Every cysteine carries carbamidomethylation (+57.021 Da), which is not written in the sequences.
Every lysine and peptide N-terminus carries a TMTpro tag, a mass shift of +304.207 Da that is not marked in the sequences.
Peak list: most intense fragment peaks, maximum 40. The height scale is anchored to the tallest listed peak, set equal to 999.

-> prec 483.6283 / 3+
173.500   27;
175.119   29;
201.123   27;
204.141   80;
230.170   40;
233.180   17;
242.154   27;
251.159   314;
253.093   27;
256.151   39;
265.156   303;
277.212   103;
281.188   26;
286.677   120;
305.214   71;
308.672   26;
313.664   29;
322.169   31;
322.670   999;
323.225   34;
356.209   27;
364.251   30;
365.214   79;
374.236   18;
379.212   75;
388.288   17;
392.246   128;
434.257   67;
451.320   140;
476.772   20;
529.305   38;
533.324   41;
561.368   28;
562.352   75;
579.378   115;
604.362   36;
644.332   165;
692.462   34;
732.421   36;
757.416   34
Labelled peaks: 451.320 y1 +K; 579.378 y2 +Q; 692.462 y3 +I; 392.246 b1 +S; 529.305 b2 +H; 265.156 b2^2; 644.332 b3 +D; 322.670 b3^2; 757.416 b4 +L; 379.212 b4^2; 561.368 y2-18; 562.352 y2-17; 256.151 b2-18^2; 313.664 b3-18^2; 364.251 a1; 253.093 HD internal; 305.214 tag ion
Best candidate: SHDLIQK - near certain, 99%
Chemical formula: C52[13C]14H111N13[15N]4O18; Theoretical neutral mass: 1447.8644 Da; Precursor mass error: -0.9 ppm; Observed mass: 1447.863 Da; Stretches of unproven order: none

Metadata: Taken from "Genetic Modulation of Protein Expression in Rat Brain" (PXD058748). The sample was obtained from Rattus norvegicus. Recorded for this sample: material: whole brain. The enzyme used for digestion was trypsin. Mass spectrometer Orbitrap Fusion, fragmentation HCD.